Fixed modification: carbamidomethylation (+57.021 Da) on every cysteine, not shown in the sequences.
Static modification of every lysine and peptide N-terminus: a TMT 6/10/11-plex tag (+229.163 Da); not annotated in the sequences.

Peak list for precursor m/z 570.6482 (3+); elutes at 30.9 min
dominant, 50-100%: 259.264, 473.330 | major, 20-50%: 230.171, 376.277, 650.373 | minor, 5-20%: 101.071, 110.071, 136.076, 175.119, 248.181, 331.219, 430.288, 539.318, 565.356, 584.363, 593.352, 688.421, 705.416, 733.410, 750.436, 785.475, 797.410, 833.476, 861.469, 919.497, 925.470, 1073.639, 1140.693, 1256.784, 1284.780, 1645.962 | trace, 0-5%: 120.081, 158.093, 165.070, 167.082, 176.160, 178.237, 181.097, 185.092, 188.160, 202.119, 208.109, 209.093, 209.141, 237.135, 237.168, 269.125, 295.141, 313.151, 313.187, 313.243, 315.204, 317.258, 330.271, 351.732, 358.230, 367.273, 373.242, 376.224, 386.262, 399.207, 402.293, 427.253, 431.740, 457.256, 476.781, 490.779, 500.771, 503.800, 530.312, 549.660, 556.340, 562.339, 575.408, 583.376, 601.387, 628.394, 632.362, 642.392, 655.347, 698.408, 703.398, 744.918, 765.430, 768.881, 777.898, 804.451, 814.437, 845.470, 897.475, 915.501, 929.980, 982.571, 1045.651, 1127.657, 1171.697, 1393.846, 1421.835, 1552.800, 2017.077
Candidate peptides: {"TVYGM(+15.99)QPSQPK": 0.99}
Error: +0.2 ppm
Explained intensity: 46%
Precursor neutral mass: 1708.923 Da
Peptide ends: one end was not made by the enzyme
Explained peaks: 473.33 y2; 650.37 b4; 230.17 whole tag; 376.28 y1; 430.29 b2; 861.47 b6-CH4SO; 593.35 b3; 733.41 b5-CH4SO; 797.41 b5; 785.48 y5; 331.22 b1; 584.36 y3-NH3; 101.07 imm. Q; 688.42 y4; 136.08 imm. Y; 565.36 a3; 925.47 b6; 583.38 y3-H2O; 237.17 y2++; 295.14 internal QPS-H2O; 313.15 internal QPS; 402.29 a2; 897.48 a6; 632.36 b4-H2O; 601.39 y3

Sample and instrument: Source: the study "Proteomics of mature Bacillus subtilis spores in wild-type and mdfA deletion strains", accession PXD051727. The sample was obtained from Bacillus subtilis PY79. Sample details: strain: PY79; material: mature spores; extract: high pH reversed-phase peptide fraction; fraction: 4. The peptides result from digestion with trypsin. Recorded on Orbitrap Fusion.